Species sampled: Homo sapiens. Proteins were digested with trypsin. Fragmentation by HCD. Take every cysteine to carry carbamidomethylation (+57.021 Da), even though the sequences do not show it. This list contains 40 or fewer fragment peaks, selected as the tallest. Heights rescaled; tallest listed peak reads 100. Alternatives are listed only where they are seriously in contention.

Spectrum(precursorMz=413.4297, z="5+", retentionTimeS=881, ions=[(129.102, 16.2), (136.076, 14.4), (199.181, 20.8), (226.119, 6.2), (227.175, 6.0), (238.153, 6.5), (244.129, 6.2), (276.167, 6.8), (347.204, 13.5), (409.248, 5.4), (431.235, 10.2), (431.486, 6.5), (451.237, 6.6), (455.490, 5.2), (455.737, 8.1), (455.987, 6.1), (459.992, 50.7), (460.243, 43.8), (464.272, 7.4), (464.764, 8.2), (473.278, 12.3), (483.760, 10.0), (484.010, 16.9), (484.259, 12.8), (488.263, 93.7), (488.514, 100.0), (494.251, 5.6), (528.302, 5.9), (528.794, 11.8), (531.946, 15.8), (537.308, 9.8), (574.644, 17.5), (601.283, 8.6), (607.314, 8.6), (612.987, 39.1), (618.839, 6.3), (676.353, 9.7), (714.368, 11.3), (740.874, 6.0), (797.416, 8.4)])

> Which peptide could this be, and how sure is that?
ILDKLEDYQQKVDKATR (confidence 99%)

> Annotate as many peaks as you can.
y(15)+++	612.987
a(2)+	199.181
y(14)+++	574.644
y(13)+++	531.946
Imm-Y	136.076
y(3)+	347.204
y(8)++	473.278
y(9)-NH3++	528.794
y(9)++	537.308
y(11)++	676.353
y(13)++	797.416
y(8)-NH3++	464.764
y(8)-H2O++	464.272
y(2)+	276.167
y(11)+++	451.237
y(4)++	238.153
y(10)++	618.839
b(2)+	227.175
y(12)++	740.874
y(9)-H2O++	528.302
y(12)+++	494.251
y(7)++	409.248

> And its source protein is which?
Nuclear pore complex protein Nup160 (NUP160, Q12769), residues 1412 to 1428.

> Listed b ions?
b2.

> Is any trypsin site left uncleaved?
n = 3; after K4, K11 and K14.